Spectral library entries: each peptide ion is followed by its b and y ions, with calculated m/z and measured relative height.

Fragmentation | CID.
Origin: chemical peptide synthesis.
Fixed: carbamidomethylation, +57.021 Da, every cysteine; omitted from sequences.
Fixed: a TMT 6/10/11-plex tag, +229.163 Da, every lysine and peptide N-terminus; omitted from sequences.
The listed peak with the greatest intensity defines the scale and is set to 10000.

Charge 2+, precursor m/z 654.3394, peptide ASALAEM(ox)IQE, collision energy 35
919.476 <10000> "b7";
1032.560 <9791> "b8";
772.440 <5000> "b6";
920.439 <4791> "y8";
572.361 <4166> "b4";
276.119 <2917> "y2";
643.398 <2917> "b5";
389.203 <2500> "y3";
536.238 <2500> "y4";
459.276 <1250> "b3";
736.318 <1250> "y6";
849.402 <834> "y7";
301.207 <417> "b1";
388.239 <417> "b2";
665.281 <417> "y5";
1007.471 <417> "y9";
1160.618 <208> "b9"

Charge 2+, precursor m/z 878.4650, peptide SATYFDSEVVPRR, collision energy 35
914.446 <10000> "b6";
842.484 <7417> "y7";
791.409 <3225> "b12 2+";
1581.811 <2688> "b12";
1328.657 <1720> "b10";
799.419 <1398> "b5";
1130.520 <1183> "b8";
626.410 <753> "y5";
652.350 <645> "b4";
1229.589 <645> "b9";
428.273 <538> "y3";
489.287 <430> "b3";
388.239 <323> "b2";
957.511 <323> "y8";
317.202 <215> "b1";
527.341 <215> "y4";
634.325 <215> "y10 2+";
720.367 <215> "y12 2+";
1001.478 <215> "b7";
1104.580 <215> "y9";
421.746 <107> "y7 2+";
755.452 <107> "y6";
1267.643 <107> "y10"

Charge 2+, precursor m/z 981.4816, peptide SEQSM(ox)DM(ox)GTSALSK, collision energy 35
923.398 <10000> "b6";
1039.566 <7998> "y8";
463.308 <3999> "y2";
376.276 <2000> "y1";
446.245 <2000> "b2";
574.303 <2000> "b3";
576.392 <2000> "y3";
734.461 <2000> "y5";
892.530 <2000> "y7"

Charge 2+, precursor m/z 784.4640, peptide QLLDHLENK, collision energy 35
699.424 <10000> "b4";
869.504 <8901> "y5";
619.361 <2100> "y3";
984.531 <2100> "y6";
471.313 <1899> "b2";
490.319 <1899> "y2";
358.229 <1801> "b1";
732.445 <1801> "y4";
1210.699 <1600> "y8";
584.397 <1500> "b3";
836.483 <1400> "b5";
1078.609 <1400> "b7";
1097.615 <1400> "y7";
376.276 <1300> "y1";
949.567 <1100> "b6";
1192.652 <900> "b8";
605.853 <300> "y8 2+";
475.287 <100> "b6 2+"

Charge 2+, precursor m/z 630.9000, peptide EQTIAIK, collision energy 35
560.397 <10000> "y3";
376.276 <8398> "y1";
772.440 <7500> "b5";
885.524 <6602> "b6";
673.481 <5698> "y4";
588.319 <5400> "b3";
701.403 <5200> "b4";
489.360 <5000> "y2";
774.529 <4600> "y5";
359.213 <4299> "b1";
902.587 <4299> "y6";
487.271 <3999> "b2"

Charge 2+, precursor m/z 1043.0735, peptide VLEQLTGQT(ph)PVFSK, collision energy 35
806.497 <10000> "y5";
376.276 <3601> "y1";
329.239 <2400> "b1";
699.424 <1700> "b4";
812.508 <1700> "b5";
878.958 <1700> "y13 2+";
913.556 <1700> "b6";
1172.591 <1700> "y8";
970.577 <1600> "b7";
987.511 <1400> "y6";
1756.908 <1400> "y13";
610.376 <1200> "y3";
1098.636 <1200> "b8";
1709.871 <1200> "b13";
571.365 <1000> "b3";
463.308 <700> "y2";
757.895 <700> "y11 2+";
1273.639 <700> "y9";
442.323 <600> "b2";
586.799 <600> "y8 2+";
693.865 <400> "y10 2+";
1386.723 <400> "y10";
1475.771 <400> "b11";
1622.839 <400> "b12";
558.289 <300> "y7 2+";
709.445 <300> "y4";
822.416 <300> "y12 2+";
1279.650 <300> "b9";
637.323 <200> "y9 2+";
1514.782 <100> "y11";
1643.824 <100> "y12"